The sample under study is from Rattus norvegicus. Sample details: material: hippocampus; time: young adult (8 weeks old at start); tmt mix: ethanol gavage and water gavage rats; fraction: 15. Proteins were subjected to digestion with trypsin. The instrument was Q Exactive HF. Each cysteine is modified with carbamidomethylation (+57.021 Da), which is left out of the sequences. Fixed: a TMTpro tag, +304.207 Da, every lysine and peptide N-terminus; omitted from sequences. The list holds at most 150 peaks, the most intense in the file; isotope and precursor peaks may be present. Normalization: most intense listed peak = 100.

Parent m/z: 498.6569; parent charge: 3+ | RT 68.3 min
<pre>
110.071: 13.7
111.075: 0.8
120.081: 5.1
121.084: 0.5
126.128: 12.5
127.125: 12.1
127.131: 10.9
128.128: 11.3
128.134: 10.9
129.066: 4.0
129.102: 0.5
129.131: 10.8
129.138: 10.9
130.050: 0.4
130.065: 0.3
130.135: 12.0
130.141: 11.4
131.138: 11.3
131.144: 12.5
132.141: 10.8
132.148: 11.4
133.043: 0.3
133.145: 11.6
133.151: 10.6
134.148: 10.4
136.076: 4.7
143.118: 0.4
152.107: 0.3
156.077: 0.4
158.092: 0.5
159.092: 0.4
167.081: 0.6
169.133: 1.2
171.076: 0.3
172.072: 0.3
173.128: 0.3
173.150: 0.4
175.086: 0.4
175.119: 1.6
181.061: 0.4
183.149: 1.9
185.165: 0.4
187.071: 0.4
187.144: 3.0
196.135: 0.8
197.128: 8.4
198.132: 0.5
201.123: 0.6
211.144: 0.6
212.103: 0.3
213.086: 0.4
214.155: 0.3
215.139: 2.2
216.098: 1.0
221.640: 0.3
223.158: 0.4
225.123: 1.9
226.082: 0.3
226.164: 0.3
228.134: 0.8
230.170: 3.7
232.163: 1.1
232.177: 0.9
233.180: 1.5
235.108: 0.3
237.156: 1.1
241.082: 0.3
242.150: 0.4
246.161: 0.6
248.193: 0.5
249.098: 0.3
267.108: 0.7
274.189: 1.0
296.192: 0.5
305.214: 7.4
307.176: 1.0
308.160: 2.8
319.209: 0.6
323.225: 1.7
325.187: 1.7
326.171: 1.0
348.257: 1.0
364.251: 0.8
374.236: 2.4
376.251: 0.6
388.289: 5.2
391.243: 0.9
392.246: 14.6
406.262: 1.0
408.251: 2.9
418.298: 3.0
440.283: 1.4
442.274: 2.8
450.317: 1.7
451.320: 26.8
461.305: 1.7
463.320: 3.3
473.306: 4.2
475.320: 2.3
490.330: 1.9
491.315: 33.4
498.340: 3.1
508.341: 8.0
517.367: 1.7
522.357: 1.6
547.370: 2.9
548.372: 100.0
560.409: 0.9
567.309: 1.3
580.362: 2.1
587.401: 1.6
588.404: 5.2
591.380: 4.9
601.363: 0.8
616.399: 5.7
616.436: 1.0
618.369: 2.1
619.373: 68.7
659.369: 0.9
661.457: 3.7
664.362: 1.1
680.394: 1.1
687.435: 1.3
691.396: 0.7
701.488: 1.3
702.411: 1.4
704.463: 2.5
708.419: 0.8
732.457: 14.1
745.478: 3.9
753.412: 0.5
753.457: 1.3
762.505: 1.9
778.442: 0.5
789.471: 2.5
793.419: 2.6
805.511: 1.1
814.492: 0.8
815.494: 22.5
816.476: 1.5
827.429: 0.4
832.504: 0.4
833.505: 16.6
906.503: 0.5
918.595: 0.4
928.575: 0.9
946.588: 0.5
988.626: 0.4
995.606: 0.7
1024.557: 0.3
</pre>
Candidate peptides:
1. SVQITLPK (99%)
PTMs: only the fixed ones | Theoretical neutral mass: 1492.9474 Da | Precursor error: +1.0 ppm | Explained intensity: 78% | Backbone bonds with an ion: 7 of 7 | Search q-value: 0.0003 | Order not shown by the fragments: none
Ions assigned:
  126.128 reporter ion
  127.125 reporter ion
  127.131 reporter ion
  128.128 reporter ion
  128.134 reporter ion
  129.131 reporter ion
  129.138 reporter ion
  130.135 reporter ion
  130.141 reporter ion
  131.138 reporter ion
  131.144 reporter ion
  132.141 reporter ion
  132.148 reporter ion
  133.145 reporter ion
  133.151 reporter ion
  134.148 reporter ion
  183.149 internal LP-CO
  187.144 internal IT-CO
  197.128 internal IT-H2O
  198.132 internal IT-H2O isotope
  211.144 internal LP
  214.155 internal QI-CO
  215.139 internal IT
  226.164 y1++
  228.134 internal VQ
  242.150 internal QI
  305.214 cleaved tag
  364.251 a1
  392.246 b1
  451.320 y1
  463.320 a2
  473.306 b2-H2O
  491.315 b2
  548.372 y2
  591.380 a3
  601.363 b3-H2O
  619.373 b3
  661.457 y3
  704.463 a4
  732.457 b4
  745.478 y4-NH3
  762.505 y4
  805.511 a5
  815.494 b5-H2O
  816.476 b5-NH3
  833.505 b5
  918.595 a6
  928.575 b6-H2O
  946.588 b6